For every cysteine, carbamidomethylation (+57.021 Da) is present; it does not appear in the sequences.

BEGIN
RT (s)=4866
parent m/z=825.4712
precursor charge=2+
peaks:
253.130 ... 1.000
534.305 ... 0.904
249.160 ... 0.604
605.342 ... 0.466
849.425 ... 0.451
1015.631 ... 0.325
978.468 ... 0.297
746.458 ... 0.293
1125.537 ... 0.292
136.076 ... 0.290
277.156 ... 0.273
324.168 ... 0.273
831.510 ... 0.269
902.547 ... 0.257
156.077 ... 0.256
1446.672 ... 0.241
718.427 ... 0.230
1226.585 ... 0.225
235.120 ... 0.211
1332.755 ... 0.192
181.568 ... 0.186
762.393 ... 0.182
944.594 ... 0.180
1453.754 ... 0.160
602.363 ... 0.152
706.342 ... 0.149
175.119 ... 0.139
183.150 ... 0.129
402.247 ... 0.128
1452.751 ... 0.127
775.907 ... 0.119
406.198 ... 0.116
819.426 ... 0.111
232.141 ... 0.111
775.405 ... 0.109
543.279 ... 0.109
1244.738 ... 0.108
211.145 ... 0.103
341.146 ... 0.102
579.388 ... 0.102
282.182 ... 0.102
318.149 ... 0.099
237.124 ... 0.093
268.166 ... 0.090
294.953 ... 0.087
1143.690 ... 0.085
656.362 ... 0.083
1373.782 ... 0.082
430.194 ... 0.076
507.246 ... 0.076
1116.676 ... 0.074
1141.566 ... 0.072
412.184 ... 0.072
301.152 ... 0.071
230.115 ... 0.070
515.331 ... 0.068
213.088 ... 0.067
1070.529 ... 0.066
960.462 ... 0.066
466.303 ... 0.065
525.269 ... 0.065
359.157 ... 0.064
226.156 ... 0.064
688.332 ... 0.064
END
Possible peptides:
* YIETQALLLAPIAPH, probability 0.99
Explained intensity: 58%
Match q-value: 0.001
Protein: Leucine--tRNA ligase, cytoplasmic (CDC60, P26637)
Position in protein: 862-876
Protein's organism: Saccharomyces cerevisiae
Measured neutral mass: 1648.928 Da
Order taken from the database: Y1-I2, P11-I12
Peaks accounted for:
imm(Y)	136.076
y1	156.077
internal-PI-CO	183.150
internal-PI	211.145
internal-TQ	230.115
y2-H2O	235.120
a2	249.160
y2	253.130
b2	277.156
internal-LAP	282.182
internal-TQA	301.152
y3	324.168
internal-ETQ-H2O	341.146
internal-ETQ	359.157
b3	406.198
internal-ETQA	430.194
b4	507.246
y5	534.305
y6	605.342
b6-H2O	688.332
b6	706.342
y7	718.427
b7	819.426
y8	831.510
y9	944.594
y10	1015.631
y11	1143.690
y12	1244.738
y13	1373.782

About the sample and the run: The origin of the sample is Saccharomyces cerevisiae. Bead-beating lysis, reduction/alkylation, LysC digestion (or Sulfo-NHS acetylation plus trypsin for Lys variants), C18 stage-tip desalting; C18 nanoLC 95-min gradient, Orbitrap Eclipse data-dependent HCD MS/MS. Sample details: material: cells; medium: medium lacking leucine and uracil. The protein sample was treated with trypsin for digestion. The measurements used Orbitrap Eclipse as the mass spectrometer and HCD for fragmentation.